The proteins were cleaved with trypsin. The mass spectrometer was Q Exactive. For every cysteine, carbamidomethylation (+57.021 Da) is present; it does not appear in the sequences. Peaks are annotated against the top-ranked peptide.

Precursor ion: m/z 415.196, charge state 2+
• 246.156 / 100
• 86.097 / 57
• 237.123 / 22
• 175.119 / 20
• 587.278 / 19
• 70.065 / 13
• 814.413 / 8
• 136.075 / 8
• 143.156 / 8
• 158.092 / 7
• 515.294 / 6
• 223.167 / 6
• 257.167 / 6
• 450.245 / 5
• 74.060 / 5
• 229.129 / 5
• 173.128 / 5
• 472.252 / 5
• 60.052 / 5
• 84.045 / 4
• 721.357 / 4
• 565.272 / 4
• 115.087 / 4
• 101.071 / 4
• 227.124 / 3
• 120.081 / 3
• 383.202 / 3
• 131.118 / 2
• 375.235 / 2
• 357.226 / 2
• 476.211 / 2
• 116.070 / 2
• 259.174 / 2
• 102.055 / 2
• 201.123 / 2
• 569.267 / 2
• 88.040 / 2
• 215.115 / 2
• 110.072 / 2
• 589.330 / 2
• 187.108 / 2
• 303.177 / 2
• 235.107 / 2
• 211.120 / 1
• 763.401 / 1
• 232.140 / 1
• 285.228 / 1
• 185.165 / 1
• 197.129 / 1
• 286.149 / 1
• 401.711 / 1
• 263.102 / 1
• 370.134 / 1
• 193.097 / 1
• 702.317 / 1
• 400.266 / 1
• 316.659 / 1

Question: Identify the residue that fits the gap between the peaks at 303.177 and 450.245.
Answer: The gap amounts to 147.068; the matching residue is phenylalanine (F) at residue mass 147.068.

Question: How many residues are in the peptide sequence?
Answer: Length: 7 residues.

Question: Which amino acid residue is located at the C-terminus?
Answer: Arginine, written R.

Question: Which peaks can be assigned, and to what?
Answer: 74.060 -> a1 | 88.040 -> D immonium | 120.081 -> F immonium | 136.075 -> Y immonium | 158.092 -> y1-NH3 | 175.119 -> y1 | 215.115 -> y2-NH3 | 232.140 -> y2 | 237.123 -> a2 | 286.149 -> y3-NH3 | 303.177 -> y3 | 450.245 -> y4 | 565.272 -> y5

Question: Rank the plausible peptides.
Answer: TYDFAGR - high

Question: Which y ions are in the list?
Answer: y1, y2, y3, y4 and y5.